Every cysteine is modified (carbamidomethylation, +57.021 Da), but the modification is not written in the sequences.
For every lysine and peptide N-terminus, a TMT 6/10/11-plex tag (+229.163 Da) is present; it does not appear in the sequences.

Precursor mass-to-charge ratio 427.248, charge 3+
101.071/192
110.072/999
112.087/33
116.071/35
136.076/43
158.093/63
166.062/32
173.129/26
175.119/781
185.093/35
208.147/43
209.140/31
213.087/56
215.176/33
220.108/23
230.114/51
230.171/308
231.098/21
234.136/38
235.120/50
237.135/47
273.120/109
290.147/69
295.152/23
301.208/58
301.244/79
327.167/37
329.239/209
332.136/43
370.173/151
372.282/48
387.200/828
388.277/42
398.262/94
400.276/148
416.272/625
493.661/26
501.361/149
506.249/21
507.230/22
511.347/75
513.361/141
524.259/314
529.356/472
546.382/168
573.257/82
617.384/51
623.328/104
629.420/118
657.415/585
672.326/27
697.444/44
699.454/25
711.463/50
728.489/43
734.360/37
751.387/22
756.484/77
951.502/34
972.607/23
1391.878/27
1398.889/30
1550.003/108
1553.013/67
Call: VSLQVHPDR, 99%
Formula: C53[13C]4H95N16[15N]O16; Calculated monoisotopic mass: 1278.7247 Da; Cleavages seen: 8 of 8; Source protein: DnaJ homolog subfamily C member 9 (DNAJC9, Q8WXX5); Taxon: Homo sapiens; Measured neutral mass: 1278.722 Da
Assigned peaks: imm Q at 101.071 | imm H at 110.072 | imm R-NH3 at 112.087 | y1-NH3+ at 158.093 | y1+ at 175.119 | int(PD-CO) at 185.093 | int(VH-CO) at 209.140 | int(PD) at 213.087 | cleaved tag at 230.171 | int(HP) at 235.120 | int(VH) at 237.135 | y2-NH3+ at 273.120 | y2+ at 290.147 | a1+ at 301.244 | b1+ at 329.239 | y3-NH3+ at 370.173 | y3+ at 387.200 | a2+ at 388.277 | b2-H2O+ at 398.262 | b2+ at 416.272 | a3+ at 501.361 | y4-H2O+ at 506.249 | y4-NH3+ at 507.230 | b3-H2O+ at 511.347 | y4+ at 524.259 | b3+ at 529.356 | y5+ at 623.328 | a4+ at 629.420 | b4+ at 657.415 | a5+ at 728.489 | y6-NH3+ at 734.360 | y6+ at 751.387 | b5+ at 756.484 | y8+ at 951.502

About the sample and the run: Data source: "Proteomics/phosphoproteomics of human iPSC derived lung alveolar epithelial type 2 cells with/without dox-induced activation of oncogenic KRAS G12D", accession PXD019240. Species: Homo sapiens. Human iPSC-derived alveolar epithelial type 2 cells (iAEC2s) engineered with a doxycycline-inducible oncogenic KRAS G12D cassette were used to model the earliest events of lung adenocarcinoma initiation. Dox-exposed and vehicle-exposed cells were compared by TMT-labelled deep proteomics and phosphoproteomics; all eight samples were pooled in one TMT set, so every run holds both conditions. Experimental condition: strain: iPSC line with NKX2-1 GFP and SFTPC tdTomato reporters; material: iPSC-derived alveolar epithelial type 2 cells; genotype: doxycycline-inducible KRAS G12D in AAVS1; extract: whole proteome; tmt mix: doxycycline vs vehicle. Digestion: trypsin. Spectra were acquired on Q Exactive HF-X. Fragment peaks have been charge-reduced to 1+ wherever their charge could be determined.